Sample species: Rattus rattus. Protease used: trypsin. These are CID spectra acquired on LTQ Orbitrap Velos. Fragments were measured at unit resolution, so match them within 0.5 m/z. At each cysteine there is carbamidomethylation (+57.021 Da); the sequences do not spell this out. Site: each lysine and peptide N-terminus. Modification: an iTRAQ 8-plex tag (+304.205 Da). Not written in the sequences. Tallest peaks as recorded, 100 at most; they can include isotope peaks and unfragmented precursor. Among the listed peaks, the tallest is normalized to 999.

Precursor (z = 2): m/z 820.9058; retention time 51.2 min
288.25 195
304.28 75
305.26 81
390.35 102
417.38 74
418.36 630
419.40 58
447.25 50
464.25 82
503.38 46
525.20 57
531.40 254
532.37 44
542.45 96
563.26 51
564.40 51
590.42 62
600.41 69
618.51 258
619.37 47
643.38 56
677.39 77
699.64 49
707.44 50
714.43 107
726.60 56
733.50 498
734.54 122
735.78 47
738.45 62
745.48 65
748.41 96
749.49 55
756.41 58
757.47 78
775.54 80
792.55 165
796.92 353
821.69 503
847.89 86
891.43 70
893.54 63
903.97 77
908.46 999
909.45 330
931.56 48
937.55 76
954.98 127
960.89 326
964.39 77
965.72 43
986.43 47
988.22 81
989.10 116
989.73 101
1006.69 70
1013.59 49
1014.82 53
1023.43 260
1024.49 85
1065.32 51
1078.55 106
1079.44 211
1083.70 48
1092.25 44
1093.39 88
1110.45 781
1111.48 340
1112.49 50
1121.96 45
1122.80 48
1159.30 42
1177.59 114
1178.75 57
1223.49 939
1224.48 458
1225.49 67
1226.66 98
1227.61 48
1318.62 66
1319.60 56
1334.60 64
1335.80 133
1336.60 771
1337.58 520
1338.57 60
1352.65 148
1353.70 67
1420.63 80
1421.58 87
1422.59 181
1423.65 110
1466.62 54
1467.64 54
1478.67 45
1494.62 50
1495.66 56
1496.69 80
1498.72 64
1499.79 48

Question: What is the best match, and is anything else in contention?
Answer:
  LLSDCANVCER: confident

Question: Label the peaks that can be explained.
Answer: y2 (304.28); y3 (464.25); y4 (563.26); y5 (677.39); y6 (748.41); y7 (908.46); y8 (1023.43); y9 (1110.45); y10 (1223.49); b1 (418.36); b2 (531.40); b3 (618.51); b4 (733.50); b5 (893.54); b7 (1078.55); b8 (1177.59); b10 (1466.62); y3-NH3 (447.25); y7-NH3 (891.43); y9-NH3 (1093.39); b3-H2O (600.41); a1 (390.35); a2 (503.38); a3 (590.42); b1 13C (419.40); b2 13C (532.37); b3 13C (619.37); b4 13C (734.54); y6 13C (749.49); y7 13C (909.45); y8 13C (1024.49); y9 13C (1111.48); b8 13C (1178.75); y10 13C (1224.48); b10 13C (1467.64)